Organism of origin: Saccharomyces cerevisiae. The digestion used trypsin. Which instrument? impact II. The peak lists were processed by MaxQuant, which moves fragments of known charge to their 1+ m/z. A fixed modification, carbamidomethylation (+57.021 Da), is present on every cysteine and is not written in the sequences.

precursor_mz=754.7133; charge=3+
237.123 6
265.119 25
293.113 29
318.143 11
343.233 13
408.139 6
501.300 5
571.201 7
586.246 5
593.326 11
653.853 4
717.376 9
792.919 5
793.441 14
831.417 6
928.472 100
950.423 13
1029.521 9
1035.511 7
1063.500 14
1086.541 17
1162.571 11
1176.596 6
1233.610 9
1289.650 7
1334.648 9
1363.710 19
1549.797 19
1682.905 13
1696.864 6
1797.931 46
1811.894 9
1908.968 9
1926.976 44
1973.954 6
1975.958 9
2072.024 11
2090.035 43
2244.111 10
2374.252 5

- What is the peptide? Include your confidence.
    ATYEDVDRILGTPNSEASPVK: 99%

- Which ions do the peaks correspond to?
  y3 343.233; y5 501.300; y7 717.376; y8 831.417; y9 928.472; y10 1029.521; y11 1086.541; y16 1682.905; y17 1797.931; y18 1926.976; y19 2090.035; b8 950.423; b9 1063.500; b10 1176.596; b11 1233.610; b12 1334.648; y18-H2O 1908.968; y19-H2O 2072.024; b3-H2O 318.143; a9 1035.511; TY-CO internal 237.123; TY internal 265.119; YE internal 293.113; YED internal 408.139; PNSEAS internal 586.246

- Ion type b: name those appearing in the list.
  b8, b9, b10, b11 and b12.